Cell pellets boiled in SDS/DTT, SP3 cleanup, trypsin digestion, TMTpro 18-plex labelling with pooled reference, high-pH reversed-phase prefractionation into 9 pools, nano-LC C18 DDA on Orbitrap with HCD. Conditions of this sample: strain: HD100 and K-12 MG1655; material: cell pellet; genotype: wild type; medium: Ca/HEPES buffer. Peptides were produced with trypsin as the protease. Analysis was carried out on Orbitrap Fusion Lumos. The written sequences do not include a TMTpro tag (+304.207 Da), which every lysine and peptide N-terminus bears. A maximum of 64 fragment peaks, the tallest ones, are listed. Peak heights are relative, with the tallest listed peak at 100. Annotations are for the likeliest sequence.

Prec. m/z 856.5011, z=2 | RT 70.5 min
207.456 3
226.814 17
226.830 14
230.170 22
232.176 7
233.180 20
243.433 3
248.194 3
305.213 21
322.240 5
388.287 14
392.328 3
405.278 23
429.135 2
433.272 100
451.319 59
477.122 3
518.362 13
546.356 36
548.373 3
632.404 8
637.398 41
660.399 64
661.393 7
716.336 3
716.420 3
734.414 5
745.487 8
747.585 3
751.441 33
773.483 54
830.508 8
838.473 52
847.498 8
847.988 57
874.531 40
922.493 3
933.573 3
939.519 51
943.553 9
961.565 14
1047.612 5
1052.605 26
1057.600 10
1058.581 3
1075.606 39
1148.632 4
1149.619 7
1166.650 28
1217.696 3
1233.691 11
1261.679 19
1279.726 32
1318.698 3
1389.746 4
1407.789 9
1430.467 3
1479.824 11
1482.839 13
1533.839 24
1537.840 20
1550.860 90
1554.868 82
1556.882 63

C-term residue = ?
Lysine (K).

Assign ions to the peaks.
y1 (451.319), y2 (637.398), y3 (751.441), y4 (838.473), y5 (939.519), y6 (1052.605), y7 (1166.650), y8 (1279.726), b1 (433.272), b2 (546.356), b3 (660.399), b4 (773.483), b5 (874.531), b6 (961.565), b7 (1075.606), b8 (1261.679), y3-NH3 (734.414), y5-NH3 (922.493), y7-H2O (1148.632), y7-NH3 (1149.619), b6-H2O (943.553), b7-H2O (1057.600), b7-NH3 (1058.581), a1 (405.278), a2 (518.362), a3 (632.404), a4 (745.487), a6 (933.573), a7 (1047.612), a8 (1233.691), parent-H2O++ (847.498), parent-NH3++ (847.988), cleaved tag (305.213)

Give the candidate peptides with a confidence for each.
QLNLTSNWK (confident, 99%)